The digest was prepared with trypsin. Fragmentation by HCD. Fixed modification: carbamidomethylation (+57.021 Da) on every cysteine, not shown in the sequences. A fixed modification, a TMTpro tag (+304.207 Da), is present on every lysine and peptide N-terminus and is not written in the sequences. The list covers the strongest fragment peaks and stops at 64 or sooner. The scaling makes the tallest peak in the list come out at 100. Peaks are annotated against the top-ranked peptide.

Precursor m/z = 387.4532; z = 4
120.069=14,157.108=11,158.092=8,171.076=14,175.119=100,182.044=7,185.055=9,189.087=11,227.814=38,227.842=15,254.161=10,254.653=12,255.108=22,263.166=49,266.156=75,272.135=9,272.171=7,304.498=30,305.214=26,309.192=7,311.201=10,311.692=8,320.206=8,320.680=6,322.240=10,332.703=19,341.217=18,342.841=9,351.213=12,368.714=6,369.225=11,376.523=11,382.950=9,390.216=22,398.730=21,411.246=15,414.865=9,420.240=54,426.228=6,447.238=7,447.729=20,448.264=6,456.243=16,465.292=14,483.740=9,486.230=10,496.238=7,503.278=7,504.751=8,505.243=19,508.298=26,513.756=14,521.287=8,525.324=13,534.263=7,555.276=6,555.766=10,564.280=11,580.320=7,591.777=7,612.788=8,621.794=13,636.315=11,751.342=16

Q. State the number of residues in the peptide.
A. A total of 10 residues.

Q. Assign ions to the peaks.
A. 175.12 y_1, 266.16 y_6+++, 420.24 b_1, 263.17 y_4++, 227.81 y_5+++, 304.50 y_7+++, 305.21 tag ion, 508.30 y_4-NH3, 390.22 y_6-NH3++, 398.73 y_6++, 447.73 y_7-NH3++, 332.70 y_5-NH3++, 505.24 y_8-NH3++, 341.22 y_5++, 751.34 b_4, 456.24 y_7++, 411.25 y_3-NH3, 513.76 y_8++, 525.32 y_4, 351.21 int. RPP, 254.65 y_4-NH3++, 376.52 y_9+++, 636.32 b_3, 564.28 y_9++, 157.11 y_1-H2O, 254.16 int. RP, 555.77 y_9-NH3++, 272.14 int. DR, 382.95 p-H2O++++, 342.84 y_8+++, 521.29 b_2, 158.09 y_1-NH3, 504.75 y_8-H2O++, 503.28 b_2-H2O, 447.24 y_7-H2O++, 555.28 y_9-H2O++

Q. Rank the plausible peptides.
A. N(+0.98)TDDDRPPRR
Match confidence: 99%
Could also be: none close

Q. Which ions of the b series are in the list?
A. b1, b2, b3 and b4.

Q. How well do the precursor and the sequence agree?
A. Calculation gives m/z 387.4528, hence an error of +1.1 ppm.

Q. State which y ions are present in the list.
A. y1, y4, y5, y6, y7, y8 and y9.

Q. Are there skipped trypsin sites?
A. 1 left uncut: after R9.